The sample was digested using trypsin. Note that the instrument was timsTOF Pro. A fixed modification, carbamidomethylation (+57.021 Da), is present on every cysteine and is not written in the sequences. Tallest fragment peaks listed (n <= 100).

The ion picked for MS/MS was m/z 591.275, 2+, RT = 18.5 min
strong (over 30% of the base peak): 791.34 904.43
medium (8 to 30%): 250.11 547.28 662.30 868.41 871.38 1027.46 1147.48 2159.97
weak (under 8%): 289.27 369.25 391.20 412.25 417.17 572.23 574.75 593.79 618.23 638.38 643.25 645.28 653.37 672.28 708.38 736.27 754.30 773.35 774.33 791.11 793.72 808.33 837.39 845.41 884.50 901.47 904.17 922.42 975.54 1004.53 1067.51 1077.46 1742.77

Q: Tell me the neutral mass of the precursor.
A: First m/z − 1.00728, then × 2: 1180.535 Da.

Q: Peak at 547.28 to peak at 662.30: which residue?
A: The gap is 115.02, which matches aspartate (D), residue mass 115.03.

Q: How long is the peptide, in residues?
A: The peptide is 10 residues long.

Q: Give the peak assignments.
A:
m/z 547.28: y(5)
m/z 662.30: y(6)
m/z 791.34: y(7)
m/z 904.43: y(8)
m/z 1067.51: y(9)
m/z 391.20: b(3)
m/z 645.28: y(6)-NH3
m/z 773.35: y(7)-H2O
m/z 774.33: y(7)-NH3
m/z 618.23: b(5)-NH3

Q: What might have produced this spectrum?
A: NYLEDGSDIR
Estimated probability: 0.99
Close rivals: none close

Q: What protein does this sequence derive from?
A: SH3 domain-containing protein (PDIGIT_LOCUS14156, A0A9W4XRI1), residues 748 to 757.

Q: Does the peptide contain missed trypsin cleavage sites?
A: None.